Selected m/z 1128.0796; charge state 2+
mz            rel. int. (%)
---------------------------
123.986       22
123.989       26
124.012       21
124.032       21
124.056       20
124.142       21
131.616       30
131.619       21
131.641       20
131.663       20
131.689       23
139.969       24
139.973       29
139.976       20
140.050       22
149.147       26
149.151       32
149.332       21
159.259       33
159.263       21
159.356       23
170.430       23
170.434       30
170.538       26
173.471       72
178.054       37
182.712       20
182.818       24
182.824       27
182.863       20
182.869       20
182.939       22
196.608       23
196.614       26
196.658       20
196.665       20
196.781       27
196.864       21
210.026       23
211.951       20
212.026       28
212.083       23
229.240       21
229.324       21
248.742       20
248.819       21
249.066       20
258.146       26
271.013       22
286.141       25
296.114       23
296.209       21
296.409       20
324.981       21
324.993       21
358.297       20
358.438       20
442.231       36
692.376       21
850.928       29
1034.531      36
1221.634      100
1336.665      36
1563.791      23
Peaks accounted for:
m/z 258.146: a2
m/z 286.141: b2
m/z 442.231: b4
m/z 692.376: b6
m/z 850.928: y14++
m/z 1034.531: b9
m/z 1221.634: y10
m/z 1336.665: y11
m/z 1563.791: y13
Proposed peptide: [Carbamidomethyl]-DIVGIHNLDPLQEATLMYR
ID confidence: outside chance
Close rivals: D[Carbamidomethyl]IVGIHNLDPLQEATLMYR - outside chance
Positional isomers that this scan does not fully resolve.
Neutral mass: 2254.145 Da

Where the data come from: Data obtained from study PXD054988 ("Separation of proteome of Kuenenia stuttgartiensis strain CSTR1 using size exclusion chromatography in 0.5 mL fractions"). The sample is from Candidatus Kuenenia stuttgartensis. Conditions of this sample: run type: fraction series; strain: CSTR1; material: cell extract; extract: size exclusion fraction F18 (0.5 mL); fraction: F18. Enzyme used for proteolysis: trypsin. Recorded with HCD fragmentation (instrument: Orbitrap Fusion).